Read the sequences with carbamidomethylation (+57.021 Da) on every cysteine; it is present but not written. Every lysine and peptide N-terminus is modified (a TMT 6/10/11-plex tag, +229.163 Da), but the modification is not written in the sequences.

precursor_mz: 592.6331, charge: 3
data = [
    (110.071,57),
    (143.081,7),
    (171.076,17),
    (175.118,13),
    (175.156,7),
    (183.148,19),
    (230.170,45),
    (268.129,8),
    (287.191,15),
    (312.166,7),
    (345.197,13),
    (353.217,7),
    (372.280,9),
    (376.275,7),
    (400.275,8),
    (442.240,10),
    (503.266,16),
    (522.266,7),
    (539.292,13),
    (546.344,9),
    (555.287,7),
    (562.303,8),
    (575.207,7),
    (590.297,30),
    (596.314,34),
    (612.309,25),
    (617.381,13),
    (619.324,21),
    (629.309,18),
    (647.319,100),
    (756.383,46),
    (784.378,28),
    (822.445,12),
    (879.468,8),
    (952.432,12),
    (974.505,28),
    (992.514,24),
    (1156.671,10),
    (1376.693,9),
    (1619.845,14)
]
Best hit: DGTSGHP(+15.99)GP(+15.99)IGPP(+15.99)GPR
P(correct): 0.70
Other candidates: DGTSGHP(+15.99)GPIGP(+15.99)P(+15.99)GPR (prob. 0.05)
Precursor neutral mass: 1774.877 Da
Assigned peaks for the first candidate: 647.319 -> b5, 110.071 -> imm H, 756.383 -> a6, 230.170 -> cleaved tag, 596.314 -> y6, 590.297 -> b4, 784.378 -> b6, 992.514 -> y10, 619.324 -> a5, 629.309 -> b5-H2O, 171.076 -> internal-P(+15.99)G, 503.266 -> b3, 175.118 -> y1, 345.197 -> b1, 539.292 -> y5, 822.445 -> y8, 442.240 -> y4, 562.303 -> a4, 879.468 -> y9, 268.129 -> internal-GPP(+15.99), 312.166 -> y3-NH3, 522.266 -> y5-NH3, 143.081 -> internal-P(+15.99)G-CO

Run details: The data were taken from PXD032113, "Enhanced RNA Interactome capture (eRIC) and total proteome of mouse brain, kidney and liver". Derived from Mus musculus. Sample conditions: strain: C57BL/6J; genotype: wild type. The enzyme used for digestion was trypsin. The data come from Orbitrap Fusion Lumos.